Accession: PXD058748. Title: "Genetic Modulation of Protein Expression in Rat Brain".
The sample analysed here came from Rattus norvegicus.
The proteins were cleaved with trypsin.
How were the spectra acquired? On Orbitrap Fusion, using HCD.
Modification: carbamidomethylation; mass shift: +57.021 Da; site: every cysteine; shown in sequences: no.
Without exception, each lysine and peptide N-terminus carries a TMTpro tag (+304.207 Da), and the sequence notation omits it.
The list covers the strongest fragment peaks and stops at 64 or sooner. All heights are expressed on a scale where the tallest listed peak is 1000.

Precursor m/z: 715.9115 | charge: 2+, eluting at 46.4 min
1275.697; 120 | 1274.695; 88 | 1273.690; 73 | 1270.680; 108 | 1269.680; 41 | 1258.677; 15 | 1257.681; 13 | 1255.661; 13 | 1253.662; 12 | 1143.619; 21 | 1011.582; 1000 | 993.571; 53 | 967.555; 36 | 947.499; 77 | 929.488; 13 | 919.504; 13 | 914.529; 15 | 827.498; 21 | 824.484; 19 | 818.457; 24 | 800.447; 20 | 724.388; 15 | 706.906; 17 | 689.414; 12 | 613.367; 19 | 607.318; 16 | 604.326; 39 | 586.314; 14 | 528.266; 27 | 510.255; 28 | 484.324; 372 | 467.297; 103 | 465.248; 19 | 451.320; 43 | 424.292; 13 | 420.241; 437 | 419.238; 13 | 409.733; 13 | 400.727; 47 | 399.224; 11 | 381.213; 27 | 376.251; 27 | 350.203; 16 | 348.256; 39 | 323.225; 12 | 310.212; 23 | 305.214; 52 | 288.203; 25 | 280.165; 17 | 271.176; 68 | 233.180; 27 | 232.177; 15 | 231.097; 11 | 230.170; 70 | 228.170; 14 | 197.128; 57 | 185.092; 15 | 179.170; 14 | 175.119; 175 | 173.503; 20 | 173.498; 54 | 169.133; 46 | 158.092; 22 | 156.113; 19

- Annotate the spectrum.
  y1-NH3 158.09 | int. PV-CO 169.13 | y1 175.12 | int. PS 185.09 | int. PV 197.13 | int. TE 231.10 | y2-NH3 271.18 | y2 288.20 | tag ion 305.21 | int. PVI 310.21 | int. PSLT 399.22 | b1 420.24 | y4-NH3 467.30 | y4 484.32 | int. PSLTE 528.27 | b3-H2O 586.31 | b3 604.33 | y5 613.37 | precursor-H2O++ 706.91 | b5-H2O 800.45 | b5 818.46 | y7 827.50 | y8 914.53 | a6 919.50 | b6-H2O 929.49 | b6 947.50 | y9-H2O 993.57 | y9 1011.58 | b8 1143.62

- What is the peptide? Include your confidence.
  DPSLTEPVIR
Assignment confidence: near certain, 99%